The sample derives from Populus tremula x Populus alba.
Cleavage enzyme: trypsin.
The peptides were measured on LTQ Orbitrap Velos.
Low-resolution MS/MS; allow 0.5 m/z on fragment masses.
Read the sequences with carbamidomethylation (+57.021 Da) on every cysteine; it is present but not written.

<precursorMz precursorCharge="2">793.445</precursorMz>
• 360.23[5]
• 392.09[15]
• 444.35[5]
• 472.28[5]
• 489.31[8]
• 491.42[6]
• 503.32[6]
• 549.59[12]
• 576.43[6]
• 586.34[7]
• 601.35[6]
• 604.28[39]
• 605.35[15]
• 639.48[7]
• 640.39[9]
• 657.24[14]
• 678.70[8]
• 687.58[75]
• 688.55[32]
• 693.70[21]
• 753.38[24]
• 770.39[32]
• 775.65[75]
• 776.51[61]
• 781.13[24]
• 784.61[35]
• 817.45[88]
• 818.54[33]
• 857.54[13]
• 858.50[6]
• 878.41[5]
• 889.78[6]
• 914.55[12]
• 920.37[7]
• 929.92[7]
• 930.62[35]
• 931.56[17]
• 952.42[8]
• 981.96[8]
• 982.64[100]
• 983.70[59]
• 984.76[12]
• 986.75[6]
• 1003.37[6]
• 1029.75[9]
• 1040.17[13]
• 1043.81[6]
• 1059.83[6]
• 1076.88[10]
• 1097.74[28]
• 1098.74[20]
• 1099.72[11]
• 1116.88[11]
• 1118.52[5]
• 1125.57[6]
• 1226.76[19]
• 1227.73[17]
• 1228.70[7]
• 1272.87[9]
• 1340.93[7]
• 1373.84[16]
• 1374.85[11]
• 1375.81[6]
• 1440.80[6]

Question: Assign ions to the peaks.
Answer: 601.35 -> y5, 982.64 -> y9, 1097.74 -> y10 +D, 549.59 -> y10^2, 1226.76 -> y11 +E, 1373.84 -> y12 +F, 687.58 -> y12^2, 360.23 -> b3 +VIF, 489.31 -> b4 +E, 604.28 -> b5 +D, 857.54 -> b8 +PGV, 1227.73 -> b11 +QEL, 1340.93 -> b12 +I, 678.70 -> y12-18^2, 586.34 -> b5-18, 576.43 -> a5, 784.61 -> prec-18^2, 605.35 -> b5 iso1, 858.50 -> b8 iso1, 983.70 -> y9 iso1, 1098.74 -> y10 iso1, 1228.70 -> b11 iso1, 1374.85 -> y12 iso1

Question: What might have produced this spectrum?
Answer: VIFEDPGVQELIVK
Confidence: 0.99

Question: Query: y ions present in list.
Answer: y5, y9, y10, y11 and y12.

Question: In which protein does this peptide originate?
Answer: Uncharacterized protein (POPTR_019G088100v4, A0ACC0RLI3, Populus trichocarpa), residues 588 to 601 (not unique: other genes encoding it, 6).